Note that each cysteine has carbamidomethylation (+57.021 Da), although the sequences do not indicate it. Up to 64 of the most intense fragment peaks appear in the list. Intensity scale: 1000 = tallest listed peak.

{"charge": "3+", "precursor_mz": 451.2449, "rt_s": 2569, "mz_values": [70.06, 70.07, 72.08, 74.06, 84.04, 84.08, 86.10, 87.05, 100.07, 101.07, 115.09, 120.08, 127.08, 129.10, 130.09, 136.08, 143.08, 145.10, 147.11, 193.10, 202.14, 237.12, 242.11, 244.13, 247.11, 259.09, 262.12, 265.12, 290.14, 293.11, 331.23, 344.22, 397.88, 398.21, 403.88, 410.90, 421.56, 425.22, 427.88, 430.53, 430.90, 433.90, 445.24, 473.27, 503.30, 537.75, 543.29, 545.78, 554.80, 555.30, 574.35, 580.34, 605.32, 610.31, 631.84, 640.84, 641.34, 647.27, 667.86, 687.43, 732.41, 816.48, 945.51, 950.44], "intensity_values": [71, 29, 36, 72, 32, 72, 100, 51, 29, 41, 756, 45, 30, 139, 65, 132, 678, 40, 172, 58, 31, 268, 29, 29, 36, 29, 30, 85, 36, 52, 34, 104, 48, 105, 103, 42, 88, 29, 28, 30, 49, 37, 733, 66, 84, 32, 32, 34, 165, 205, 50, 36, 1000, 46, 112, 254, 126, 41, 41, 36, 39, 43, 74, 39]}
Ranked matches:
  AATYEEIKDAIK, high
Error: +7.2 ppm; Backbone bonds with an ion: 8 of 11; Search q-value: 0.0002; Observed mass: 1350.713 Da
Assignments: 605.32 [y10²⁺] | 115.09 [a2] | 445.24 [p-H2O³⁺] | 143.08 [b2] | 237.12 [internal TY-CO] | 640.84 [y11²⁺] | 147.11 [y1] | 554.80 [y9²⁺] | 129.10 [y1-H2O] | 136.08 [imm. Y] | 631.84 [y11-H2O²⁺] | 344.22 [y6²⁺] | 403.88 [y10³⁺] | 86.10 [imm. L/I] | 265.12 [internal TY] | 945.51 [y8] | 74.06 [y1²⁺] | 84.08 [imm. K-NH3] | 473.27 [y8²⁺] | 130.09 [y1-NH3] | 293.11 [internal YE] | 574.35 [y5] | 816.48 [y7] | 647.27 [b6-H2O] | 687.43 [y6] | 247.11 [internal TY-H2O] | 537.75 [b10-H2O²⁺] | 84.04 [imm. E-H2O] | 259.09 [internal EE] | 244.13 [b3]

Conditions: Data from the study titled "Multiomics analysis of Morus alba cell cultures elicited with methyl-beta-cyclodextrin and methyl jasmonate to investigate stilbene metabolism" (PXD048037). The sample was prepared from Morus alba. Experimental condition: material: suspension culture cells; extract: total protein, phenol extraction, tryptic digest. Proteins were cut into peptides with trypsin. The mass spectrometer used was 6550 iFunnel Q-TOF LC/MS, with CID as the fragmentation method.